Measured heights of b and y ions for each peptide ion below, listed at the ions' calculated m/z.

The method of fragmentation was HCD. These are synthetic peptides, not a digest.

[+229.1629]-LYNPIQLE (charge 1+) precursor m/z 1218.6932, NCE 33
'148.060' '20' = y1, '343.254' '360' = b1, '389.203' '10' = y3,
'506.318' '380' = b2, '599.340' '90' = y5, '620.361' '999' = b3,
'717.413' '220' = b4, '830.497' '320' = b5, '958.556' '450' = b6,
'1071.640' '140' = b7

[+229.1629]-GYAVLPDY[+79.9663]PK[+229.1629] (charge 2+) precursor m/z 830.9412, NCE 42
'287.192' '340' = b1, '376.276' '300' = y1, '450.255' '509' = b2,
'464.723' '10' = y5^2+, '473.328' '589' = y2, '521.292' '999' = b3,
'620.361' '739' = b4, '716.358' '120' = y3, '733.445' '250' = b5,
'928.438' '120' = y5, '945.524' '70' = b7, '1041.522' '20' = y6

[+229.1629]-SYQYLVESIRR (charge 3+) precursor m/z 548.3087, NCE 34
'175.119' '799' = y1, '222.656' '20' = y3^2+, '266.172' '599' = y4^2+,
'317.202' '70' = b1, '330.693' '120' = y5^2+, '331.220' '30' = y2,
'380.227' '190' = y6^2+, '436.769' '100' = y7^2+, '444.304' '40' = y3,
'480.266' '220' = b2, '518.301' '80' = y8^2+, '531.336' '210' = y4,
'582.330' '60' = y9^2+, '608.324' '999' = b3, '660.379' '280' = y5,
'663.862' '70' = y10^2+, '734.904' '410' = b10^2+, '759.447' '220' = y6,
'771.387' '719' = b4, '872.531' '40' = y7, '884.472' '290' = b5,
'983.540' '60' = b6, '1112.583' '50' = b7, '1199.615' '10' = b8

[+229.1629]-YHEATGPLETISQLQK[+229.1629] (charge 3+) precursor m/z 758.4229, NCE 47
'265.650' '360' = b2^2+, '330.171' '979' = b3^2+, '365.690' '430' = b4^2+,
'376.276' '999' = y1, '393.234' '769' = b1, '416.214' '100' = b5^2+,
'444.724' '579' = b6^2+, '493.251' '370' = b7^2+, '504.334' '659' = y2,
'530.292' '879' = b2, '549.793' '50' = b8^2+, '614.314' '20' = b9^2+,
'617.418' '290' = y3, '659.335' '659' = b3, '730.372' '350' = b4,
'745.477' '50' = y4, '831.420' '160' = b5, '888.441' '320' = b6,
'945.593' '10' = y6, '985.494' '10' = b7, '1098.578' '20' = b8,
'1227.621' '10' = b9

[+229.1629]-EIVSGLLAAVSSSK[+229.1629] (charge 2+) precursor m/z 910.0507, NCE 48
'359.213' '999' = b1, '376.276' '110' = y1, '463.308' '80' = y2,
'472.297' '440' = b2, '550.340' '70' = y3, '571.365' '190' = b3,
'637.372' '100' = y4, '658.397' '120' = b4, '715.419' '260' = b5,
'736.440' '30' = y5, '807.477' '30' = y6, '828.503' '160' = b6,
'878.514' '30' = y7, '941.587' '70' = b7, '991.599' '20' = y8,
'1012.624' '40' = b8

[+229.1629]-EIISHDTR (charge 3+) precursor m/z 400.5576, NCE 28
'175.119' '140' = y1, '264.630' '440' = y4^2+, '276.167' '999' = y2,
'308.146' '250' = y5^2+, '359.213' '220' = b1, '391.194' '420' = y3,
'405.240' '90' = b5^2+, '462.753' '290' = b6^2+, '472.297' '759' = b2,
'513.277' '40' = b7^2+, '528.253' '240' = y4, '585.381' '430' = b3,
'615.284' '210' = y5, '672.413' '380' = b4

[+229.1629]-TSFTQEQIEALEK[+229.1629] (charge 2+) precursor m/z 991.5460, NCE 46
'331.218' '839' = b1, '376.276' '649' = y1, '418.250' '999' = b2,
'505.318' '280' = y2, '565.318' '629' = b3, '618.402' '140' = y3,
'666.366' '450' = b4, '689.440' '150' = y4, '794.425' '380' = b5,
'818.482' '70' = y5, '923.467' '340' = b6, '931.566' '20' = y6,
'1051.526' '200' = b7, '1164.610' '30' = b8, '1293.652' '20' = b9

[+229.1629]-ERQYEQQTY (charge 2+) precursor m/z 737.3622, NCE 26
'182.081' '70' = y1, '283.129' '150' = y2, '359.213' '60' = b1,
'411.187' '40' = y3, '468.243' '130' = b5^2+, '515.314' '40' = b2,
'532.272' '150' = b6^2+, '539.246' '30' = y4, '596.301' '699' = b7^2+,
'646.825' '999' = b8^2+, '806.436' '60' = b4, '935.478' '200' = b5,
'1063.537' '170' = b6, '1115.512' '80' = y8, '1191.596' '170' = b7

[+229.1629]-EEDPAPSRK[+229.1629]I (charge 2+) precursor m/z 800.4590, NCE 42
'359.213' '170' = b1, '415.276' '80' = y5^2+, '450.795' '40' = y6^2+,
'488.255' '170' = b2, '489.360' '80' = y2, '499.321' '899' = y7^2+,
'556.835' '30' = y8^2+, '603.282' '899' = b3, '700.335' '30' = b4,
'771.372' '80' = b5, '829.546' '80' = y5, '900.583' '30' = y6,
'997.636' '999' = y7, '1112.662' '30' = y8

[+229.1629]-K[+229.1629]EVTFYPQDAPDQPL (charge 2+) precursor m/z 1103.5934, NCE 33
'132.102' '70' = y1, '229.155' '559' = y2, '357.213' '40' = y3,
'569.293' '270' = y5, '587.428' '120' = b1, '640.330' '80' = y6,
'662.389' '50' = b7^2+, '716.471' '150' = b2, '726.419' '130' = b8^2+,
'783.932' '999' = b9^2+, '815.539' '170' = b3, '819.451' '529' = b10^2+,
'867.977' '30' = b11^2+, '916.587' '170' = b4, '925.490' '210' = b12^2+,
'980.468' '80' = y9, '989.520' '120' = b13^2+, '1063.655' '420' = b5,
'1143.532' '10' = y10, '1226.719' '709' = b6, '1323.771' '10' = b7,
'1451.830' '50' = b8, '1566.857' '190' = b9, '1637.894' '120' = b10,
'1849.974' '10' = b12

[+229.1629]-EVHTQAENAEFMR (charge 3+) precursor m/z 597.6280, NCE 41
'175.119' '969' = y1, '298.174' '390' = b3^2+, '306.159' '80' = y2,
'348.698' '300' = b4^2+, '359.213' '819' = b1, '412.727' '160' = b5^2+,
'448.245' '100' = b6^2+, '453.228' '260' = y3, '458.281' '999' = b2,
'512.767' '30' = b7^2+, '569.788' '40' = b8^2+, '582.270' '70' = y4,
'595.340' '350' = b3, '605.307' '120' = b9^2+, '653.308' '170' = y5,
'696.388' '70' = b4, '767.350' '280' = y6, '808.882' '50' = b12^2+,
'896.393' '190' = y7, '967.430' '320' = y8, '1095.489' '90' = y9

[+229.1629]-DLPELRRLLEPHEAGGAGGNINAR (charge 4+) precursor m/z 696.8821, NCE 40
'175.119' '949' = y1, '246.156' '90' = y2, '345.197' '999' = b1,
'360.199' '90' = y3, '370.559' '50' = b7^3+, '408.254' '30' = b8^3+,
'445.949' '20' = b9^3+, '458.281' '589' = b2, '477.285' '40' = b6^2+,
'488.963' '140' = b10^3+, '521.314' '110' = b11^3+, '555.334' '100' = b3,
'567.000' '160' = b12^3+, '587.326' '30' = y5, '610.014' '150' = b13^3+,
'611.877' '30' = b8^2+, '612.297' '30' = y13^2+, '633.693' '30' = b14^3+,
'644.347' '80' = y6, '652.700' '30' = b15^3+, '671.707' '60' = b16^3+,
'684.377' '260' = b4, '701.051' '60' = y20^3+, '701.369' '280' = y7,
'714.394' '20' = b18^3+, '732.940' '110' = b10^2+, '771.415' '70' = b20^3+,
'772.406' '100' = y8, '781.467' '50' = b11^2+, '797.461' '40' = b5,
'814.110' '50' = y23^3+, '829.427' '110' = y9, '886.449' '300' = y10,
'957.486' '320' = y11, '1086.529' '130' = y12, '1156.619' '30' = b20^2+,
'1320.640' '30' = y14

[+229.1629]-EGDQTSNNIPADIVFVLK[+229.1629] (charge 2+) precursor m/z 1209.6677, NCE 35
'359.213' '140' = b1, '376.276' '519' = y1, '416.234' '40' = b2,
'489.360' '480' = y2, '531.261' '689' = b3, '588.428' '270' = y3,
'659.320' '170' = b4, '735.497' '410' = y4, '760.367' '180' = b5,
'834.565' '190' = y5, '847.399' '110' = b6, '947.649' '270' = y6,
'961.442' '190' = b7, '1062.676' '80' = y7, '1075.485' '909' = b8,
'1133.713' '40' = y8, '1188.569' '999' = b9, '1230.766' '919' = y9,
'1285.622' '20' = b10, '1343.850' '80' = y10, '1356.659' '50' = b11,
'1457.893' '50' = y11, '1471.686' '230' = b12, '1571.936' '30' = y12,
'1584.770' '80' = b13, '1658.968' '50' = y13, '1683.839' '70' = b14,
'1760.016' '20' = y14, '1830.907' '50' = b15, '1888.074' '40' = y15,
'1929.976' '30' = b16

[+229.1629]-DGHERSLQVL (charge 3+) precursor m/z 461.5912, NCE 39
'132.102' '390' = y1, '231.170' '90' = y2, '270.142' '70' = b3^2+,
'334.664' '50' = b4^2+, '345.197' '330' = b1, '402.219' '100' = b2,
'412.714' '300' = b5^2+, '456.230' '470' = b6^2+, '512.772' '679' = b7^2+,
'539.278' '80' = b3, '576.802' '999' = b8^2+, '668.320' '90' = b4,
'1024.537' '40' = b7, '1152.596' '10' = b8